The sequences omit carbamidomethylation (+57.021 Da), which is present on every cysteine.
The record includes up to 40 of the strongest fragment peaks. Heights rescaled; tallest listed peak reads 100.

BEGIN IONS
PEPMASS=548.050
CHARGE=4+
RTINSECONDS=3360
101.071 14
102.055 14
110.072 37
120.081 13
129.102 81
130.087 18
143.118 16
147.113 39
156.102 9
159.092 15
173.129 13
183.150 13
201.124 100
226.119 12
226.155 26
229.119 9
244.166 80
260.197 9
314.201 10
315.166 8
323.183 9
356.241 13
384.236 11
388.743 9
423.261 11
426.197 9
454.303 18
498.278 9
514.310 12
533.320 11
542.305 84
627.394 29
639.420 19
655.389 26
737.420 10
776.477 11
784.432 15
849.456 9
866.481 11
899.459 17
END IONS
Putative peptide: GRGITGIEDKEAWHGKPLPK
Certainty: high
Alternative assignments: none
Formula: C98H157N29O28
Calculated monoisotopic mass: 2188.1753 Da
Share of listed intensity explained: 66%
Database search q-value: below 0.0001
Protein's organism: Mus musculus
Precursor neutral mass: 2188.171 Da
Fragment annotation: 102.06 = E immonium | 110.07 = H immonium | 129.10 = y1-H2O | 130.09 = y1-NH3 | 147.11 = y1 | 159.09 = W immonium | 226.16 = y2-H2O | 244.17 = y2 | 323.18 = internal HGK | 356.24 = a4 | 384.24 = b4 | 388.74 = y7(2+) | 454.30 = y4 | 514.31 = a6 | 542.31 = b6 | 627.39 = a7 | 639.42 = y6 | 655.39 = b7 | 776.48 = y7 | 784.43 = b8 | 899.46 = b9

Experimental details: Species: Mus musculus. The proteins were cleaved with trypsin. Precursor fragmentation: HCD.